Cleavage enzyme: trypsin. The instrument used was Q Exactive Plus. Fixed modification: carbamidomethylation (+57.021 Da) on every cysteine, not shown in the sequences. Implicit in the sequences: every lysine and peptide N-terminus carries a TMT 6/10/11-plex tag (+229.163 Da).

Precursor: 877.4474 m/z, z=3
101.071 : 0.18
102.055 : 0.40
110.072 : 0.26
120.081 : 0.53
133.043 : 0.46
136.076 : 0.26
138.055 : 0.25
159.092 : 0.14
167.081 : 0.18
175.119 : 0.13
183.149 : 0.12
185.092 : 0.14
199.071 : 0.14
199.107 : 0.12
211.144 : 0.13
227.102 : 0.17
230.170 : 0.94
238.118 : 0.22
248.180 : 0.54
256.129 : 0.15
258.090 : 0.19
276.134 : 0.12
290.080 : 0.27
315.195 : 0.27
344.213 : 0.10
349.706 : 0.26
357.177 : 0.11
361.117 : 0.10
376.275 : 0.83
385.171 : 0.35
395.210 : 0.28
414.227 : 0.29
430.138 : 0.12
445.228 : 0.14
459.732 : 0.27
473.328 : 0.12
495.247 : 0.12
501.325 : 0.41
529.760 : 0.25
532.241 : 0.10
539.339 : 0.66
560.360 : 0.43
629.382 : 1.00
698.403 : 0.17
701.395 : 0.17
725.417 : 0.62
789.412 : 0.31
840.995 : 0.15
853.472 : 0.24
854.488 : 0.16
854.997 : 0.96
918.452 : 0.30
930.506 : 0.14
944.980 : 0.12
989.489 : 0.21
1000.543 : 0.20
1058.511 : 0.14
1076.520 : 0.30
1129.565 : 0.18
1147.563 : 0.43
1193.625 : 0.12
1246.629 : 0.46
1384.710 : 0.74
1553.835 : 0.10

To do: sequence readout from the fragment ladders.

At charge 3+, a precursor m/z of 877.4474 gives a neutral mass of 2629.320 Da.

From the C-terminus, the y series, with water plus one proton (19.018) as its origin:
y1 376.275: +357.257 = K(+229.16)
y2 539.339: +163.064 = Y
y3 725.417: +186.078 = W
y4 853.472: +128.055 = Q
y5 1000.543: +147.071 = F
y? 1384.710: +384.167 = an unread stretch
The gap from the last y ion to the whole peptide (MH+) is 1245.62, which corresponds to an unread stretch

b ladder as read from the N-terminus, with a proton (1.007) as the base:
b? 501.325: +500.318 = an unread stretch
b? 629.382: +128.057 = Q
b? 789.412: +160.030 = C(+57.02)
b? 918.452: +129.040 = E
b? 989.489: +71.037 = A
b? 1076.520: +87.031 = S
b? 1147.563: +71.043 = A
b? 1246.629: +99.066 = V

Together the steps give [gap 500.318]QCEASAV[gap 384.167]FQWYK, with each open stretch written as its mass.

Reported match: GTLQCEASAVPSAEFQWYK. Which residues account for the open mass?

(+229.16)-GTL accounts for the 500.318 gap (calc. 500.316).
PSAE accounts for the 384.167 gap (calc. 384.164).
Total: 2629.325 Da calculated, 2629.320 Da from the precursor.

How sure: 0.99
Fragment annotation: 376.275 y1+ | 539.339 y2+ | 725.417 y3+ | 853.472 y4+ | 1000.543 y5+ | 1384.710 y9+ | 501.325 b3+ | 629.382 b4+ | 789.412 b5+ | 918.452 b6+ | 989.489 b7+ | 1076.520 b8+ | 1147.563 b9+ | 1246.629 b10+ | 1058.511 b8-H2O+ | 473.328 a3+ | 167.081 internal PS-H2O | 185.092 internal PS | 238.118 internal PSA-H2O | 256.129 internal PSA | 276.134 internal FQ | 290.080 internal CE | 361.117 internal CEA | 385.171 internal PSAE | 532.241 internal PSAEF | 101.071 imm. Q | 102.055 imm. E | 120.081 imm. F | 133.043 imm. C(cam) | 136.076 imm. Y | 159.092 imm. W | 230.170 tag ion